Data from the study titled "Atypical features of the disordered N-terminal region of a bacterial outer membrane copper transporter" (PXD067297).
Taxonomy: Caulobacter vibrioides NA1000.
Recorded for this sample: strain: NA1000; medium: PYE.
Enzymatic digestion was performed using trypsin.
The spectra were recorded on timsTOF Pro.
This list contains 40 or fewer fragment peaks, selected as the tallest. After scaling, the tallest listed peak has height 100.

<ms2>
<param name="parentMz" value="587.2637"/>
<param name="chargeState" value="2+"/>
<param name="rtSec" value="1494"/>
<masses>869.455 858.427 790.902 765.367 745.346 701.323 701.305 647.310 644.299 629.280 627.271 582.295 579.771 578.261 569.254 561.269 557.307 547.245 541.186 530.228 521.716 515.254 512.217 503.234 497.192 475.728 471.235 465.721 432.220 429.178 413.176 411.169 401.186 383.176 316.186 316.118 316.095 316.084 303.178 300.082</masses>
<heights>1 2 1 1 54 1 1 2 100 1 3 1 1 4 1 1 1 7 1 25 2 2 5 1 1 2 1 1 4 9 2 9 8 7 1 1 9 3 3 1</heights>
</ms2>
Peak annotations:
mz,ion
303.178,y2
316.095,b3
316.186,internal-TIT
401.186,a4
411.169,b4-H2O
429.178,b4
432.220,y3
471.235,y8-H2O++
512.217,b5-H2O
530.228,b5
547.245,y4
578.261,p-H2O++
627.271,b6
644.299,y5
745.346,y6
858.427,y7
Matches:
#1 C[Pyro-carbamidomethyl]ATITPDEQR, 70%
Neutral mass: 1172.513 Da